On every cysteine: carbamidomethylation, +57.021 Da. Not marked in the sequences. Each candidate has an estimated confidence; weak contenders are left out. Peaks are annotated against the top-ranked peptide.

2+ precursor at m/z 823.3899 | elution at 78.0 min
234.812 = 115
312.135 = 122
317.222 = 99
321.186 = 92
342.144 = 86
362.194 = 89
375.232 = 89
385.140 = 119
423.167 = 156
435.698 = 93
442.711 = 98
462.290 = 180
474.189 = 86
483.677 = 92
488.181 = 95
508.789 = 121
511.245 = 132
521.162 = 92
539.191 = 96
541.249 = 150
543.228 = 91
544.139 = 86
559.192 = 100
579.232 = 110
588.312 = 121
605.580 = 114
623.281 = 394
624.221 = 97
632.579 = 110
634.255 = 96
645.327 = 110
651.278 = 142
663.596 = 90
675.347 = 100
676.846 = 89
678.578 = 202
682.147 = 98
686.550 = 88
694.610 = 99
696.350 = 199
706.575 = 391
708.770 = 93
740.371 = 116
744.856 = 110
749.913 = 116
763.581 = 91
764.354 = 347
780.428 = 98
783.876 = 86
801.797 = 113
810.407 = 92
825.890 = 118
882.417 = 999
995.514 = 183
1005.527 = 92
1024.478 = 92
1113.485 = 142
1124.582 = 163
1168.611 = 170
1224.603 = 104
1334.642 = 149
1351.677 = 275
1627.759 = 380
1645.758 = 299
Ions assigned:
mz,ion
317.22,y3+
696.35,y6+
882.42,y8+
995.51,y9+
1351.68,y12+
423.17,b3+
651.28,b5+
764.35,b6+
1113.49,b9+
1334.64,y12-NH3+
521.16,b4-NH3+
634.26,b5-NH3+
623.28,a5+
Peptide: M[+15.9949]FQDLLGEYESLGK (0.99)
Mods: oxidation on M1
Chemical formula: C73H112N16O25S
Error: -3.2 ppm
Explained intensity: 34%
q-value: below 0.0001
Source protein: M-phase phosphoprotein 9 (MPHOSPH9, A0A3Q1MSF7)
Location: 745-758
Neutral mass: 1644.765 Da

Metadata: Sample species: Bos taurus. Recorded for this sample: material: pool of 4 embryos; time: 8-12 cell stage. The proteins had been digested by trypsin. The experiment used timsTOF as its mass spectrometer.